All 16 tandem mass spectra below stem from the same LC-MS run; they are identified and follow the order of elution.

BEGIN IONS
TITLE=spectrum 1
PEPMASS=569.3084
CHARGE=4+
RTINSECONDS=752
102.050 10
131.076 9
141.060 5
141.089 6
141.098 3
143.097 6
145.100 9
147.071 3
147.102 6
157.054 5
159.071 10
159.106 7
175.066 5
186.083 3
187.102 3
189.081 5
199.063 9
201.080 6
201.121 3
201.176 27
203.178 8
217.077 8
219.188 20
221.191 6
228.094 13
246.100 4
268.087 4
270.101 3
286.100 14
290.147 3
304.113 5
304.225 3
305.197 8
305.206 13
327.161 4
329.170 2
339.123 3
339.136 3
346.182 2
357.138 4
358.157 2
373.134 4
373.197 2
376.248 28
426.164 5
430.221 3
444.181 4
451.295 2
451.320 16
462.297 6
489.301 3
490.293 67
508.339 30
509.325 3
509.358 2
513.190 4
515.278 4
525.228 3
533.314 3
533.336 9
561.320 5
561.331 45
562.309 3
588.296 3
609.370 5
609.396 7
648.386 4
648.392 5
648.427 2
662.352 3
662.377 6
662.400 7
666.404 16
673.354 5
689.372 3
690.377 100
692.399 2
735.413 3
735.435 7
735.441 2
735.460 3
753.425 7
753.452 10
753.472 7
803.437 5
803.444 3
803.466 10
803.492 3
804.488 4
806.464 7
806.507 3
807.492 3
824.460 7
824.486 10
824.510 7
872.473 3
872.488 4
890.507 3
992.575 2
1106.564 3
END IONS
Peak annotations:
304.113 SSE internal
305.197 y3++
376.248 b1
451.320 y1
462.297 a2
490.293 b2
508.339 y2
533.336 a3
561.331 b3
609.396 y3
648.392 y4-H2O
662.377 a4
666.404 y4
673.354 b4-NH3
690.377 b4
735.435 y5-H2O
753.452 y5
803.466 b5
806.464 y6-H2O
824.486 y6
872.473 b6-H2O
992.575 y8-H2O
1106.564 b8
ID: (+304.21)-ANAEISSESASVASGTGK(+304.21)
Reliability: almost certain
Other candidates: none
Elemental formula: C80[13C]14H160N26[15N]2O36
Precursor error: +3.7 ppm

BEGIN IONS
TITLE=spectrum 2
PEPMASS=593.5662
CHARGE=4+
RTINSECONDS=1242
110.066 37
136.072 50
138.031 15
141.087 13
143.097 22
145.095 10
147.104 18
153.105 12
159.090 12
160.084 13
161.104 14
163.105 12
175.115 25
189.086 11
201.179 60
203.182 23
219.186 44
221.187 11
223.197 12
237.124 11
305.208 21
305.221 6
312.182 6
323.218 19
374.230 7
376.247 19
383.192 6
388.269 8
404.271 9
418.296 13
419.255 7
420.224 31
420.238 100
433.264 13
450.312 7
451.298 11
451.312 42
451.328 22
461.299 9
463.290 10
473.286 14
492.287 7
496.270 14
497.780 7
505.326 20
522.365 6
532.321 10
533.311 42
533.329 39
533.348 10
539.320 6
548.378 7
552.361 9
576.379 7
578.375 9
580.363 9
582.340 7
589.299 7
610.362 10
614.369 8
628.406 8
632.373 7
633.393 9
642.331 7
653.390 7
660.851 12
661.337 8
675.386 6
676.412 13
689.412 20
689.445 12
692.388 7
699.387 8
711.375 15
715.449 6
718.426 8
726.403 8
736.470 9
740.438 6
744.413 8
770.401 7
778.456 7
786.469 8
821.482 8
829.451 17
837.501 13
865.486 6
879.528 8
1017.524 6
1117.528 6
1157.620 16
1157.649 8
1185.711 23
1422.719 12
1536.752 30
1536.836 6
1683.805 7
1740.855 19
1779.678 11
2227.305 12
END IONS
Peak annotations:
420.238 b1
433.264 y4++
497.780 y5++
505.326 a2
533.329 b2
589.299 prec-NH3++++
660.851 y7++
689.412 b4
711.375 y8++
736.470 y3
1157.620 y6
ID: (+304.21)-DIVGFNTYYEEEK(+304.21)R
Reliability: almost certain
Other candidates: none
Elemental formula: C93[13C]14H163N25[15N]2O33
Precursor error: +1.7 ppm

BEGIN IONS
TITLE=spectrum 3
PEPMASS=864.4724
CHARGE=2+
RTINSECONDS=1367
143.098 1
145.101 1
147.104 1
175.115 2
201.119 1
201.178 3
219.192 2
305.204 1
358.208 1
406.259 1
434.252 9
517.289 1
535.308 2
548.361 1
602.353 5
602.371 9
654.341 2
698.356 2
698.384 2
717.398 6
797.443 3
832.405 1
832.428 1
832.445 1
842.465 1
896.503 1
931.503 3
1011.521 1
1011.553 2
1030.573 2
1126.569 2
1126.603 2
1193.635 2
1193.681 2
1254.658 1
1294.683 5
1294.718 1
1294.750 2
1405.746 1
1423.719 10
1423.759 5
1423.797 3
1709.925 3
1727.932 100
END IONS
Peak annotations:
358.208 y3-NH3
406.259 a1
434.252 b1
517.289 b2-H2O
535.308 b2
602.371 y6
698.356 b3
717.398 y7
797.443 b4
832.405 y8
896.503 b5
931.503 y9
1011.521 b6
1030.573 y10
1126.569 b7
1193.635 y11
1294.683 y12
1727.932 prec
ID: (+304.21)-ETYVVDDAGVLSR
Reliability: almost certain
Other candidates: none
Elemental formula: C68[13C]7H122N19[15N]O26
Precursor error: +14.9 ppm

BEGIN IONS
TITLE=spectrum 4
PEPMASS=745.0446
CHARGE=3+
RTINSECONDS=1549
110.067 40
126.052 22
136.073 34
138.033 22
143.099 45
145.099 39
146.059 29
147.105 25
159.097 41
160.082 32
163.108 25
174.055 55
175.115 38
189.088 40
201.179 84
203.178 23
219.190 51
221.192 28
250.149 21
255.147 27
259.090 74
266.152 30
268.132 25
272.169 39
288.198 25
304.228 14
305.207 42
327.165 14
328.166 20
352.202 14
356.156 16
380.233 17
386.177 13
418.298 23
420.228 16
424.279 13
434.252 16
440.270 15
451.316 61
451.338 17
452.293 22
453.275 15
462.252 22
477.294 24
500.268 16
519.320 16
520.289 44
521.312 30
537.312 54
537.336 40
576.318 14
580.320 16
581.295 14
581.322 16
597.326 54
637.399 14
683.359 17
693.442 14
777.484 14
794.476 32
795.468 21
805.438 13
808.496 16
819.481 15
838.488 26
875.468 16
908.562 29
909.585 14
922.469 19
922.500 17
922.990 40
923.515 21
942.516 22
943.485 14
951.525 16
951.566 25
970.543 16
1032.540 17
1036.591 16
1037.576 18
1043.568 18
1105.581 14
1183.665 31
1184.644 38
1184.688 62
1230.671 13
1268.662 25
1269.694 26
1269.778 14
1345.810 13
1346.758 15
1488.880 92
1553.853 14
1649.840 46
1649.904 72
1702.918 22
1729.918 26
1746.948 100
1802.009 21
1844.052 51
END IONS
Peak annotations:
174.055 b1
255.147 y2-NH3
272.169 y2
500.268 y4
597.326 y5
922.500 y16++
1268.662 y11
1649.840 y14
1729.918 y15-NH3
1746.948 y15
ID: (+42.01)-MDTPPPQRPQTPFTPPMPR
Reliability: highly likely
Other candidates: none
Elemental formula: C99H153N27O28S2
Precursor error: +13.4 ppm

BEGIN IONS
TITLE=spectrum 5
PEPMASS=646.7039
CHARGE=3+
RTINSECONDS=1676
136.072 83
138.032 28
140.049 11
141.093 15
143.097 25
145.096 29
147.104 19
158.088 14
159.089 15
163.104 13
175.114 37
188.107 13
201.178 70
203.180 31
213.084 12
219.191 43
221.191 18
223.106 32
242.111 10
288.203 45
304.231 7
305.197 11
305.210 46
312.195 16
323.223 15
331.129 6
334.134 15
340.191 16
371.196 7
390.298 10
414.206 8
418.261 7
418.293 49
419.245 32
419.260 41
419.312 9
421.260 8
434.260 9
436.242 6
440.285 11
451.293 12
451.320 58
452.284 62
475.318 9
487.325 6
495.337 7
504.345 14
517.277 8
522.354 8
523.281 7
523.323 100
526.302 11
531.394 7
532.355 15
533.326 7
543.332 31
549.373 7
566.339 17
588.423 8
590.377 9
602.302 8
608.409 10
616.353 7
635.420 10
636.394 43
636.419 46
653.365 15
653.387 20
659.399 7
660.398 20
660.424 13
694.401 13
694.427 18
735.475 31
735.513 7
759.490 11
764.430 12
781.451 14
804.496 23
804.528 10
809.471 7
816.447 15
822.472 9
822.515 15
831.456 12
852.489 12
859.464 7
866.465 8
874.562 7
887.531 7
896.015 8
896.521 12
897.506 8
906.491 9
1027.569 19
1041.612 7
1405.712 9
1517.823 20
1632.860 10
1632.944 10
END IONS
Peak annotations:
331.129 QSD internal
451.320 y1
452.284 b1
523.323 b2
566.339 y2
602.302 y8++
608.409 a3
636.394 b3
653.387 y3
735.475 b4
764.430 y4-NH3
781.451 y4
804.496 b5-H2O
822.515 b5
852.489 y5
ID: (+304.21)-FALVSYTAQSDK(+304.21)
Reliability: almost certain
Other candidates: none
Elemental formula: C74[13C]14H140N20[15N]2O26
Precursor error: +9.2 ppm

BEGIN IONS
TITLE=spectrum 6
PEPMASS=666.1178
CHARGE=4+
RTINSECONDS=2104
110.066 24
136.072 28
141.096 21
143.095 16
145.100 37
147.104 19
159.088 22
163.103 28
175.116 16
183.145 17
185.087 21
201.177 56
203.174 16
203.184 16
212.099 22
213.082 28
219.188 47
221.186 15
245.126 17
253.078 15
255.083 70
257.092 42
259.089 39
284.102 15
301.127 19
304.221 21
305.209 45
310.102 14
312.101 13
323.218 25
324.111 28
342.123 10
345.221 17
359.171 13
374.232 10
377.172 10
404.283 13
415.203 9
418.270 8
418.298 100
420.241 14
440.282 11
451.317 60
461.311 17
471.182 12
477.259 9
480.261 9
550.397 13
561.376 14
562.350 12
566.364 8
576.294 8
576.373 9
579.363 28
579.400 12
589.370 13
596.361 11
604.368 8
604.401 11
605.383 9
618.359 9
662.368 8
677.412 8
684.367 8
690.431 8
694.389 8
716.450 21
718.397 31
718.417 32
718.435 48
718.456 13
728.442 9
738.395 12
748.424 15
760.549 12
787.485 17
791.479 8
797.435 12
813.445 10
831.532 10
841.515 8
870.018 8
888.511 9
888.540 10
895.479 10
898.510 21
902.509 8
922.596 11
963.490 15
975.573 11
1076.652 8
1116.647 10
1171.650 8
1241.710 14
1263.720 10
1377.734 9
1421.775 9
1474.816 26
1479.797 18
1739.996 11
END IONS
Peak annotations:
418.298 b1
451.317 y1
562.350 y2-NH3
576.373 a2
604.368 b2
690.431 a3
716.450 y3
718.417 b3
787.485 y4
888.511 b5
902.509 y5
963.490 y15-H2O++
975.573 b6
1116.647 y7
1263.720 y8
1377.734 y9
1474.816 y10
ID: (+304.21)-IWNLGSPDPNFTLDAHQK(+304.21)
Reliability: almost certain
Other candidates: none
Elemental formula: C107[13C]14H185N31[15N]2O34
Precursor error: +9.3 ppm

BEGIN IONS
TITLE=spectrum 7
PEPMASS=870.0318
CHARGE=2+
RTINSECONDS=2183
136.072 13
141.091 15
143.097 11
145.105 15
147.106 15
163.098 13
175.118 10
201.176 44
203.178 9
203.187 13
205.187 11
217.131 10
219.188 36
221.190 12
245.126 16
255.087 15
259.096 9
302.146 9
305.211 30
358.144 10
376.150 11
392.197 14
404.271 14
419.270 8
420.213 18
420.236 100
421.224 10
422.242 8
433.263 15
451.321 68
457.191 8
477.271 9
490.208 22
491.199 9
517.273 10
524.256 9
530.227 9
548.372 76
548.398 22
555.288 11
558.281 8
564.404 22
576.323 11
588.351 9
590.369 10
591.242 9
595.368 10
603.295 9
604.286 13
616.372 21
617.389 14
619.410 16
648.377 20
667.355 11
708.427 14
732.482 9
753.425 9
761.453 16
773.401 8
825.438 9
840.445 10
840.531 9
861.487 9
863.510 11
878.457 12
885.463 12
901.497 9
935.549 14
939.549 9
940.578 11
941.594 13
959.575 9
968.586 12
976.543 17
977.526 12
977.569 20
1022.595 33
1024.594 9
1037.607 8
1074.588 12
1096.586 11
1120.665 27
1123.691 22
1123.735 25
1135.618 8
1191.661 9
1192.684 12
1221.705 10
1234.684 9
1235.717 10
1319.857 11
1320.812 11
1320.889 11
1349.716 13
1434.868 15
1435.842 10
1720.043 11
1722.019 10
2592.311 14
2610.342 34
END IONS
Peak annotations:
305.211 tag ion
392.197 PFF internal
420.236 b1
451.321 y1
548.372 y2
576.323 PFFLA internal
616.372 b3
619.410 y3
732.482 y4
1123.691 y7
1191.661 b8
ID: (+304.21)-DPVPFFLAPK(+304.21)
Reliability: almost certain
Other candidates: none
Elemental formula: C71[13C]14H131N17[15N]2O19
Precursor error: +12.2 ppm

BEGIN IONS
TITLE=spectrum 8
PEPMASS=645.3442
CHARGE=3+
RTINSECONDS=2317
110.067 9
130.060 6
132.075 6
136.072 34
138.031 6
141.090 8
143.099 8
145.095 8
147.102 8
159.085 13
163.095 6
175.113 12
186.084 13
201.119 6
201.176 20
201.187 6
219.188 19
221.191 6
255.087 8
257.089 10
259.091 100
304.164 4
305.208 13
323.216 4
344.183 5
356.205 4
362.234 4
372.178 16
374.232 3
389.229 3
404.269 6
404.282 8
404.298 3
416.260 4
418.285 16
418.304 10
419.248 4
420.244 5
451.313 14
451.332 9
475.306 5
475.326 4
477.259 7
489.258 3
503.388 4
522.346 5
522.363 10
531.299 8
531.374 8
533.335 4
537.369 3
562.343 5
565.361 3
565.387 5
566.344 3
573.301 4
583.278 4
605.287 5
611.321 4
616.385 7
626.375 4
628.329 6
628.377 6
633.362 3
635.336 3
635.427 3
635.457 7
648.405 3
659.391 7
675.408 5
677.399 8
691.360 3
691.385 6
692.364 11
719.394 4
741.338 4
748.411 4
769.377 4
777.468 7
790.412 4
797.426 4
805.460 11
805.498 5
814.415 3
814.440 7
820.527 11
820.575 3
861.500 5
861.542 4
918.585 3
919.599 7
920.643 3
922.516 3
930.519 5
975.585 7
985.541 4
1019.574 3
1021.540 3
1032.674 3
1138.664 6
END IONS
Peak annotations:
362.234 b1
416.260 y3
477.259 b2
531.299 y4
562.343 a3
611.321 y5-NH3
748.411 b5
814.415 y6
861.500 b6
1021.540 b7
ID: (+304.21)-GDLSALC(+57.02)VWPDQIR
Reliability: highly likely
Other candidates: none
Elemental formula: C78[13C]7H136N23[15N]O25S
Precursor error: +3.8 ppm

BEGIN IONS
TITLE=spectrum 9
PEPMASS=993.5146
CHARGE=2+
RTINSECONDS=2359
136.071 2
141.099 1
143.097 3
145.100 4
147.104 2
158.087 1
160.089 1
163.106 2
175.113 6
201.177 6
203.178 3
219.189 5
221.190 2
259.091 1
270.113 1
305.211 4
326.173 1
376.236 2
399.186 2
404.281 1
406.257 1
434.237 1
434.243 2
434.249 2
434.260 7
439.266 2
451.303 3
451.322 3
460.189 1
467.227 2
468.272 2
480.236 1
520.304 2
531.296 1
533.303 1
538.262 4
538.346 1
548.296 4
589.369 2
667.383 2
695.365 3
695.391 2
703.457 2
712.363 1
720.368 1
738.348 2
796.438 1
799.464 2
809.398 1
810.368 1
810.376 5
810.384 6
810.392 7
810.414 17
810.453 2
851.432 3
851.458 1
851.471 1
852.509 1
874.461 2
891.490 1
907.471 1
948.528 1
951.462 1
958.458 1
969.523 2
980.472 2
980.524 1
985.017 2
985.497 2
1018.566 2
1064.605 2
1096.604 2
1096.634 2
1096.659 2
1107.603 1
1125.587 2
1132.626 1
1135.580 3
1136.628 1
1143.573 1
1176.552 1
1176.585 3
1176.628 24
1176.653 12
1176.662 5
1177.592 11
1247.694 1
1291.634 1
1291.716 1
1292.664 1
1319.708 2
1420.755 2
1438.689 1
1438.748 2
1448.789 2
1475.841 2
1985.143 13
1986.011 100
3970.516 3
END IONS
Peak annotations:
406.257 a1
434.260 b1
467.227 y3
520.304 a2
538.262 y4
548.296 b2
667.383 a3
695.365 b3
738.348 y6
810.392 b4
851.432 y7
980.472 y8
1135.580 b7
1176.585 y10
1291.634 y11
1438.689 y12
ID: (+304.21)-ENFDPVEIAEAYER
Reliability: highly likely
Other candidates: none
Elemental formula: C81[13C]7H132N21[15N]O30
Precursor error: +23.2 ppm

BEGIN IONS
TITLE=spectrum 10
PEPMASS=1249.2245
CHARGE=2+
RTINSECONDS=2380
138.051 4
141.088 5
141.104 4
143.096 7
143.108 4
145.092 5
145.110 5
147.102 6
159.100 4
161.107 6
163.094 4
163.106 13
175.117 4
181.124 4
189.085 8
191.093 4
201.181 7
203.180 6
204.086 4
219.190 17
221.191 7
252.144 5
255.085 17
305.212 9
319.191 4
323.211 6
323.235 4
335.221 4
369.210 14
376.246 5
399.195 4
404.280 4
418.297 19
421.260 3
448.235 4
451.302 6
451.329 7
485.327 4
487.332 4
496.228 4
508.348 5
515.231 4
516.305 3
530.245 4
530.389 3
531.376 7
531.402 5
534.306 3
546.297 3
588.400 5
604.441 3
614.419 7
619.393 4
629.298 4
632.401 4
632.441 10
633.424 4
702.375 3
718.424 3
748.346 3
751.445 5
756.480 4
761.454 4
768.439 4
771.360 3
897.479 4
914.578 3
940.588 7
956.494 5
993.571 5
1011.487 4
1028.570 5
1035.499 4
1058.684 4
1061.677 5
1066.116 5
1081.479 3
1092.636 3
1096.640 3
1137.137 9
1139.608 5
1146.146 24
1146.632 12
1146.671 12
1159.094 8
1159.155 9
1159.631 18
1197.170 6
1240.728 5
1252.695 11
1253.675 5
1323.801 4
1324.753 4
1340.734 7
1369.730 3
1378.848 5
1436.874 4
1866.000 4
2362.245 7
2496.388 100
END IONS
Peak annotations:
418.297 b1
451.329 y1
508.348 y2
531.376 b2
604.441 a3
614.419 b3-H2O
619.393 y3-H2O
632.441 b3
751.445 y4
914.578 b6
993.571 y6
1092.636 y7
1240.728 prec-NH3++
1866.000 y15
ID: (+304.21)-ILTPQGFISGSVEINEGK(+304.21)
Reliability: highly likely
Other candidates: none
Elemental formula: C98[13C]14H185N27[15N]2O34
Precursor error: +11.8 ppm

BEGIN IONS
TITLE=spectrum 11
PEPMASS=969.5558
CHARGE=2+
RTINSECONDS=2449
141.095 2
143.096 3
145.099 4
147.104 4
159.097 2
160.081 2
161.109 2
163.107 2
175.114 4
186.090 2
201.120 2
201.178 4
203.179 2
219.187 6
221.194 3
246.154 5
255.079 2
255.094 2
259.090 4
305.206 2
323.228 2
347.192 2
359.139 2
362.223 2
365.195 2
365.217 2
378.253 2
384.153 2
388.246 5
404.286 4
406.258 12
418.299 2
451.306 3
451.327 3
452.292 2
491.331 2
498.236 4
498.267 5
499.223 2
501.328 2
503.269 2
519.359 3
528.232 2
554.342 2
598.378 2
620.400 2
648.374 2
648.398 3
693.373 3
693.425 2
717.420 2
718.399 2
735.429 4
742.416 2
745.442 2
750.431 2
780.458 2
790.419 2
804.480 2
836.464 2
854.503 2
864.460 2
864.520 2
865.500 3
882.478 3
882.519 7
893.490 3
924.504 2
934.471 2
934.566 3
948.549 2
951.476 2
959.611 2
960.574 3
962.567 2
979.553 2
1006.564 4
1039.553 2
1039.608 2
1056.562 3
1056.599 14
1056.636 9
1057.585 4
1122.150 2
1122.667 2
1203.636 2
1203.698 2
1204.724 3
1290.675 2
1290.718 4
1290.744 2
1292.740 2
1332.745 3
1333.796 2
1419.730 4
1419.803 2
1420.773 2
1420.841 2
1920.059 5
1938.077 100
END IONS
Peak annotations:
246.154 y2
406.258 b1
501.328 b2-H2O
620.400 a3
648.398 b3
717.420 b4-H2O
735.429 b4
864.460 b5-H2O
882.478 b5
979.553 b6
1039.553 y10-NH3
1056.599 y10
1203.636 y11
1290.675 y12
1419.730 y13
ID: (+304.21)-TIESFPPIVFAGEAR
Reliability: almost certain
Other candidates: none
Elemental formula: C83[13C]7H140N21[15N]O25
Precursor error: +20.9 ppm

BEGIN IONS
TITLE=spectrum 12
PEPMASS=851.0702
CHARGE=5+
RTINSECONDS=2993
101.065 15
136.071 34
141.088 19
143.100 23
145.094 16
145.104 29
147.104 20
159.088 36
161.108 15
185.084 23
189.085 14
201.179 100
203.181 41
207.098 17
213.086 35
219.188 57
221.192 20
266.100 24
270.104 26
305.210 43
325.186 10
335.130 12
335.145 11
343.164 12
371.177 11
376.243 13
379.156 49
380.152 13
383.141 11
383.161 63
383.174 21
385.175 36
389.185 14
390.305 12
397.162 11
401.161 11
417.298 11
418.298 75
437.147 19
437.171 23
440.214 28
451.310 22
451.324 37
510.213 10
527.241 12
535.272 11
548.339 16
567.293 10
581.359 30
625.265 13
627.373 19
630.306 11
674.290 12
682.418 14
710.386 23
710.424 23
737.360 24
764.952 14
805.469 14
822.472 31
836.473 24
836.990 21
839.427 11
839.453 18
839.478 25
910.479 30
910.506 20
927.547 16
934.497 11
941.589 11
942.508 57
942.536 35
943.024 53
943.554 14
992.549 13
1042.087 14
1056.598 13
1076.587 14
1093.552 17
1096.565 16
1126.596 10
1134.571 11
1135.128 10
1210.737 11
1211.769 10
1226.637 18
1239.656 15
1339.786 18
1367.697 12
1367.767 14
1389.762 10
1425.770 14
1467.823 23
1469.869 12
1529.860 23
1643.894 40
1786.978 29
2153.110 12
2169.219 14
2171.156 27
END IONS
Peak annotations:
325.186 PLN internal
343.164 LND internal
390.305 a1
418.298 b1
440.214 DPLN internal
451.324 y1
581.359 b2
682.418 a3
764.952 b7++
836.473 y11++
839.453 b4
910.479 b5
942.508 y13++
1076.587 y16-NH3++
1096.565 b6
1126.596 b14-NH3++
1135.128 b14++
1210.737 y7
1339.786 y8
1467.823 y9
1643.894 b8
1786.978 y12
2153.110 b13-NH3
2169.219 y16
ID: (+304.21)-LYEEAWK(+304.21)DPLNDSVVPDGFQEYVRPMLK(+304.21)
Reliability: highly likely
Other candidates: none
Elemental formula: C174[13C]21H300N45[15N]3O55S
Precursor error: +15.4 ppm

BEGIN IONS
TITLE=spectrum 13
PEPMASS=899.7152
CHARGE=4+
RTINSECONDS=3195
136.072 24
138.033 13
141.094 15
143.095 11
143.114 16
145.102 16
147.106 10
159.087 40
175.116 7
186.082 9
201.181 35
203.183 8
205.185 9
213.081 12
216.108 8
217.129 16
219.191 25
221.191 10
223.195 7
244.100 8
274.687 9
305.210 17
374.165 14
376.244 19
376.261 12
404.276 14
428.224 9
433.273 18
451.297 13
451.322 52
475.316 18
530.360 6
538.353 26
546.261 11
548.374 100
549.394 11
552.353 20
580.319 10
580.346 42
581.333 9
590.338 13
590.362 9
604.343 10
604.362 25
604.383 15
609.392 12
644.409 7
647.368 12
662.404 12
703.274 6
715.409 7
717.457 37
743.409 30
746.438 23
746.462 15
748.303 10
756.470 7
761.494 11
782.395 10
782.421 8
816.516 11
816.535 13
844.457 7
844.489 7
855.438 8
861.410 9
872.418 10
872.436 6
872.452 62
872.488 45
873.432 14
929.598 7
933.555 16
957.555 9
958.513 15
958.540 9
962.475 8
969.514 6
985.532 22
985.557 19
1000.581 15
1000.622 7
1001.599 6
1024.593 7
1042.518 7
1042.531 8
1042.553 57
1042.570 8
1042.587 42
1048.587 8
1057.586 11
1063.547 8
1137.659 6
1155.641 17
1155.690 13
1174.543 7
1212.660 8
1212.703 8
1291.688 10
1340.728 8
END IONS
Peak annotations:
274.687 y2++
376.244 b1
433.273 b2
451.322 y1
530.360 y2-H2O
548.374 y2
552.353 a3
580.346 b3
644.409 y3-H2O
715.409 a4
743.409 b4
761.494 y4
844.457 a5
872.452 b5
985.532 b6
1042.553 b7
1155.641 b8
1212.660 b9
1291.688 y9
1340.728 b11
ID: (+304.21)-AGFYEIGIGAGLESMSTNAMGWDGDVNPK(+304.21)
Reliability: almost certain
Other candidates: none
Elemental formula: C144[13C]14H243N39[15N]2O50S2
Precursor error: +20.4 ppm

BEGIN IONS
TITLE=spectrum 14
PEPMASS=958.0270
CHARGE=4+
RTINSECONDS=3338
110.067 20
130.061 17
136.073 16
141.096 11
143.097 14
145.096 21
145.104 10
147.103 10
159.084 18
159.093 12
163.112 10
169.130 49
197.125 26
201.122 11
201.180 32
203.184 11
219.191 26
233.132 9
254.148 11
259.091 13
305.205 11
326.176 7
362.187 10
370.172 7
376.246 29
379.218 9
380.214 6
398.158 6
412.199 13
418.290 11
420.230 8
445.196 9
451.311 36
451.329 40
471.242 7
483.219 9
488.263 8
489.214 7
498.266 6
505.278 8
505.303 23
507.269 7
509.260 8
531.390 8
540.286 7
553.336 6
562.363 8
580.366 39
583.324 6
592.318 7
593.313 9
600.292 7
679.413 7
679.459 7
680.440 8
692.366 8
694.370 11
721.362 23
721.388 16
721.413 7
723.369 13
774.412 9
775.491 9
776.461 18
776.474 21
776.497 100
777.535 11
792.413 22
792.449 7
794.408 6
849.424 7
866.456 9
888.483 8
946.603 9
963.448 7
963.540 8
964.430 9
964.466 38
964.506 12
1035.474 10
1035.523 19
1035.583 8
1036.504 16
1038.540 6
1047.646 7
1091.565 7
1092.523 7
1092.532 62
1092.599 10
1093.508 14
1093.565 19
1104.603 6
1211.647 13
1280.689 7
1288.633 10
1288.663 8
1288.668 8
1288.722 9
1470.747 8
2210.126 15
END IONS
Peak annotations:
159.093 immonium W
326.176 PVE internal
376.246 b1
445.196 TEVD internal
451.311 y1
505.303 b2
562.363 y2-H2O
580.366 y2
592.318 b3
721.362 b4
774.412 b5-H2O
776.474 y4
792.413 b5
849.424 b6
946.603 y6
964.466 b7
1035.474 b8
1047.646 y7
1092.523 b9
1211.647 b21++
1288.633 b11
1470.747 b26++
2210.126 b19
ID: (+304.21)-AESEAGDAGPVVTEVDIQHIVSSWTGIPVEK(+304.21)
Reliability: almost certain
Other candidates: none
Elemental formula: C155[13C]14H270N42[15N]2O56
Precursor error: +19.5 ppm

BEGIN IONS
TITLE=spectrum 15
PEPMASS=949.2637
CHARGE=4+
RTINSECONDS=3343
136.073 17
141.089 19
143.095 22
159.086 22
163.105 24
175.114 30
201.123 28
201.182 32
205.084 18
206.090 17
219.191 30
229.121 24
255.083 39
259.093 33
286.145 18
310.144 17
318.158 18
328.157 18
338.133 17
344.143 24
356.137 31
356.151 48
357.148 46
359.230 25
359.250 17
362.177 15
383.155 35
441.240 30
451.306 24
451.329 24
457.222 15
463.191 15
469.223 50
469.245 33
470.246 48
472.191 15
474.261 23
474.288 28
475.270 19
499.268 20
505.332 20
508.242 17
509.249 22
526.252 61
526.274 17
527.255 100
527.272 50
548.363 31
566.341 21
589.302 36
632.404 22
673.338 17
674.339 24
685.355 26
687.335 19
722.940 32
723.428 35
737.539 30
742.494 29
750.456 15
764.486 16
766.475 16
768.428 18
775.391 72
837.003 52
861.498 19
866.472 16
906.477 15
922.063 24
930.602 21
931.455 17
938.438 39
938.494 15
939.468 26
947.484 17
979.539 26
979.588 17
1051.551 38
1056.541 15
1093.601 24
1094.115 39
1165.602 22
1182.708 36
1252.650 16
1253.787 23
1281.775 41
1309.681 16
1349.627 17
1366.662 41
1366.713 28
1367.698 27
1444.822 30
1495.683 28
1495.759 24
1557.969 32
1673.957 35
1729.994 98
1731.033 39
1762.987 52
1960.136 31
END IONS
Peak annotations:
136.073 immonium Y
229.121 y4-NH3++
286.145 y5-H2O++
474.261 y4
526.274 y8++
589.302 y5
938.438 y7
979.539 b13++
1093.601 b15++
1182.708 b6
1253.787 a7
1281.775 b7
1349.627 y12-NH3
1366.662 y12
1444.822 b8
1495.683 y13
1729.994 b11
ID: (+304.21)-K(+304.21)GPFGSVYLDGIDLDIEGGSNLYWDDLAR
Reliability: highly likely
Other candidates: none
Elemental formula: C158[13C]14H261N41[15N]2O53
Precursor error: +21.0 ppm

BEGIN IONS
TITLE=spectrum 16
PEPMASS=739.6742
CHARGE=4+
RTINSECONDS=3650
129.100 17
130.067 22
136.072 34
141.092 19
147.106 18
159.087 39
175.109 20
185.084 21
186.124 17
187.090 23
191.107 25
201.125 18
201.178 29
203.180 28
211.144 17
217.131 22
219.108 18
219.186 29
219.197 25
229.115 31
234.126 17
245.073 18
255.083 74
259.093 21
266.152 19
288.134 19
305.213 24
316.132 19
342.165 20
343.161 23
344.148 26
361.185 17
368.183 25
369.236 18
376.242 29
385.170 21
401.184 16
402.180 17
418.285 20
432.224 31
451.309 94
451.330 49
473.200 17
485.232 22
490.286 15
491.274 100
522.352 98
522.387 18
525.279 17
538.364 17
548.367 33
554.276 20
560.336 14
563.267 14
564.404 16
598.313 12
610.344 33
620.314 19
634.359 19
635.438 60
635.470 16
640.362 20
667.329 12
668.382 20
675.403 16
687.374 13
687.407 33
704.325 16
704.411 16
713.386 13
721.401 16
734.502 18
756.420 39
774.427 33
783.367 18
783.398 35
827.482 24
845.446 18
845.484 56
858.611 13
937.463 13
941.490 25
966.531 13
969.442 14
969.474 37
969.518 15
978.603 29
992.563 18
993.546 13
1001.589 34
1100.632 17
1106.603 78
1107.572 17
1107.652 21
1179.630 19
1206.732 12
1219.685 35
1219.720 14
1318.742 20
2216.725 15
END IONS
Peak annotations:
305.213 tag ion
343.161 NVE internal
361.185 FNV internal
376.242 b1
432.224 VAFN internal
491.274 b2
522.352 y2
560.336 a3
635.438 y3
687.407 b4
734.502 y4
756.420 b5-H2O
774.427 b5
845.484 b6
1219.685 b10
1318.742 b11
ID: (+304.21)-ADPVSAFGGIVAFNVEVDEVLAK(+304.21)
Reliability: highly likely
Other candidates: none
Elemental formula: C121[13C]14H215N31[15N]2O40
Precursor error: +15.6 ppm

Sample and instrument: The sample comes from Arachis hypogaea. Experimental condition: run type: fraction series; material: shell; extract: high-pH reversed-phase peptide fraction; itraq channels: mixed treatment conditions. The proteins had been digested by trypsin. MS used: TripleTOF 5600.